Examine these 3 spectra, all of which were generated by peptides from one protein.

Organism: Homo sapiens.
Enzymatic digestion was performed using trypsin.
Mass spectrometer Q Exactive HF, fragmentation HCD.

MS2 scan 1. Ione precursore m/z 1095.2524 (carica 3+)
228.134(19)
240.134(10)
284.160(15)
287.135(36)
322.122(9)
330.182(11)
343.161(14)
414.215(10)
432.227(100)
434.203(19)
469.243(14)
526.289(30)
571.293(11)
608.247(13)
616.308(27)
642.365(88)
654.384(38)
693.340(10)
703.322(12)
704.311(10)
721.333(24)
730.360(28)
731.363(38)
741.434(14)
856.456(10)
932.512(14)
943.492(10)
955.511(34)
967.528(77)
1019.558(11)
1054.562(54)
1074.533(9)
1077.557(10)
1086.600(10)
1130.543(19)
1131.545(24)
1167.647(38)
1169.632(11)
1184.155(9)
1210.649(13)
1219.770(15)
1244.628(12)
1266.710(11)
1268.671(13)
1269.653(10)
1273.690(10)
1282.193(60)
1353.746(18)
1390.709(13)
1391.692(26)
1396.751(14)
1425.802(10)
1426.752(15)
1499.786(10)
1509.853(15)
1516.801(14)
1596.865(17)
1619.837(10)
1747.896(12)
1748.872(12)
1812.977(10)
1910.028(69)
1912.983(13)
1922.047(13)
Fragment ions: y_4 432.23 | y_6 642.37 | y_7 741.43 | y_9 967.53 | y_10 1054.56 | y_11 1167.65 | y_12 1266.71 | y_13 1353.75 | y_14 1516.80 | y_17 1812.98 | y_18 1910.03 | y_18^2 955.51 | y_19^2 1019.56 | y_24^2 1282.19 | b_3 287.14 | b_4 434.20 | b_5 608.25 | b_6 721.33 | b_26^2 1426.75 | y_4-18 414.22 | y_14-17 1499.79 | y_24-17^2 1273.69 | b_6-18 703.32 | b_6-17 704.31 | b_17-18 1912.98 | a_6 693.34 | internal PVS 284.16 | internal FC[Propionamide] 322.12 | internal PVSLE 526.29 | internal PVSLEK 654.38
Shortlist: {"TGQFC[Propionamide]LPVSLEKPPQAYSVLSPEVPLPGMK": 0.99}

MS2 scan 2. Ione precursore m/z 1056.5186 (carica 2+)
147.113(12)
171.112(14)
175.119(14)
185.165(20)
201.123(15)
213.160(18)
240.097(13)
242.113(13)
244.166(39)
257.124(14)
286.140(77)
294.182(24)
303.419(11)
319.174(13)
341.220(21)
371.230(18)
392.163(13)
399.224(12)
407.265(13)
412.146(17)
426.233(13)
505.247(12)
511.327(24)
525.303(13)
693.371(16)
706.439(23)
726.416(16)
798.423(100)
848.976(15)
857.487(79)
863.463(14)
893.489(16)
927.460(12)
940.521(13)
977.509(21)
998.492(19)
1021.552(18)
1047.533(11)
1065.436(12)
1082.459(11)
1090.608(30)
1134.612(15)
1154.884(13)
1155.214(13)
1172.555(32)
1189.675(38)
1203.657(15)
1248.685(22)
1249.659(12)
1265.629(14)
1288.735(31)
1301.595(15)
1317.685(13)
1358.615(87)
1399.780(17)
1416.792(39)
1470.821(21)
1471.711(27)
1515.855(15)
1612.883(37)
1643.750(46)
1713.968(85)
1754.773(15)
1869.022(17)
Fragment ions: y_1 147.11 | y_2 294.18 | y_3 407.27 | y_6 798.42 | y_7 927.46 | y_8 998.49 | y_9 1172.56 | y_10 1301.60 | y_11 1358.62 | y_12 1471.71 | y_14 1643.75 | b_2 213.16 | b_3 341.22 | y_15-17 1754.77 | a_2 185.17 | internal GDI 286.14 | internal PYM 392.16 | internal PYMI 505.25
Shortlist: {"VLQQGDIGEC[Propionamide]AEPYMIFK": 0.99}

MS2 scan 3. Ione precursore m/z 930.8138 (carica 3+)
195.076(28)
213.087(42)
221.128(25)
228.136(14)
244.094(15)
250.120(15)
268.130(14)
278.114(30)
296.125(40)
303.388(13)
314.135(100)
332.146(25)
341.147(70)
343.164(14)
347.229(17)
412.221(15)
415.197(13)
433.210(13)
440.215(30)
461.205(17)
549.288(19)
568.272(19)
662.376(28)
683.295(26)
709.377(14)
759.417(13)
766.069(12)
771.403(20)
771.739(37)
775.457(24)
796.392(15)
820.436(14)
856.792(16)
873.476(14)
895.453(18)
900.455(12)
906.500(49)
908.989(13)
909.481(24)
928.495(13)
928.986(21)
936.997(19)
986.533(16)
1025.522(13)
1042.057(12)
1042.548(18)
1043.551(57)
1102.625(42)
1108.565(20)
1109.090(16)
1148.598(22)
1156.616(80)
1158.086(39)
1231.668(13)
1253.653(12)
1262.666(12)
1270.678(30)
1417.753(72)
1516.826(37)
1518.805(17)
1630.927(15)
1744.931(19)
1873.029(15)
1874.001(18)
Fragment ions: y_3 347.23 | y_5 549.29 | y_6 662.38 | y_7 775.46 | y_8 906.50 | y_9 1043.55 | y_11 1270.68 | y_12 1417.75 | y_12^2 709.38 | y_13 1516.83 | y_15 1744.93 | y_16^2 937.00 | y_17^2 986.53 | b_3 332.15 | y_11-17 1253.65 | y_18-17^2 1042.06 | b_2-18 213.09 | b_3-18 314.14 | b_4-18 461.21 | internal QV 228.14 | internal DQ 244.09 | internal PDQ 341.15 | internal DQV 343.16 | internal PDQV 440.22 | internal PDQVQ 568.27 | internal PDQVQD 683.30
Shortlist: {"ETTFPDQVQDLVFNLHMILSDTVK": 0.99}

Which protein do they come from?
Dedicator of cytokinesis protein 7 (DOCK7, Q96N67).